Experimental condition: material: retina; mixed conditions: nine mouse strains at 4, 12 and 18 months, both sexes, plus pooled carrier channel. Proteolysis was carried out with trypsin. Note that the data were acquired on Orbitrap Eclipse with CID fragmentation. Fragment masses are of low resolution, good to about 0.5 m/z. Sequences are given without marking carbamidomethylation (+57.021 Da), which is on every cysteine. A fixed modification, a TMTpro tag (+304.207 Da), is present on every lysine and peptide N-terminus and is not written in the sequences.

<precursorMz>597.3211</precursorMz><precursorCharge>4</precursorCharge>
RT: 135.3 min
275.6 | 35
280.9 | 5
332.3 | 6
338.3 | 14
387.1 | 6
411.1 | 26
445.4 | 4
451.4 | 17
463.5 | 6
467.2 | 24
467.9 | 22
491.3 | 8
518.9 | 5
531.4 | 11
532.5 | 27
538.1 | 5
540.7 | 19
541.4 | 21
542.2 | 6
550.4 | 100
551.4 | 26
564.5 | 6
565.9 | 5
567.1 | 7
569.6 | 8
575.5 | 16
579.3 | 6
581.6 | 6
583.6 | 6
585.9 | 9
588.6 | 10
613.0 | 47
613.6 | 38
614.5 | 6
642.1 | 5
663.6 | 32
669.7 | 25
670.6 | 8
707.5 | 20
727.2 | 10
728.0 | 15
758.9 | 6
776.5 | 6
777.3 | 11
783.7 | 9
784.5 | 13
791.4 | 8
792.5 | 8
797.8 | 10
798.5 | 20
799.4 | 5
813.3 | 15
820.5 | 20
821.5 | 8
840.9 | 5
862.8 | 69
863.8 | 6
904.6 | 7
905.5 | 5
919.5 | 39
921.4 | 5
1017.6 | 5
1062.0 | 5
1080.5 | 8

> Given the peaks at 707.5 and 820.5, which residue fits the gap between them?
Spacing 113.0 -> leucine or isoleucine (L/I), residue mass 113.1.

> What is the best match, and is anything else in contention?
ASPFLLQYIQEEIPDYR
Posterior probability: 99%
Next best: none close

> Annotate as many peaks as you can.
y2 (338.3), y4 (550.4), y4(2+) (275.6), y5(2+) (332.3), y6 (792.5), y7 (921.4), b4 (707.5), b5 (820.5), b7(2+) (531.4), b8(2+) (613.0), b9(2+) (669.7), b12(2+) (862.8), b13(2+) (919.5), y7-17 (904.6), b2-18 (445.4), a3 (532.5), y10(2+) or y5 (663.6), y4+i (551.4), b5+i (821.5)

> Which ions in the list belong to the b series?
b4, b5, b7, b8, b9, b12 and b13.

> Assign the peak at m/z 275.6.
The annotation at m/z 275.6 is y4(2+), which stands for the last 4 residues (PDYR), charge 2+.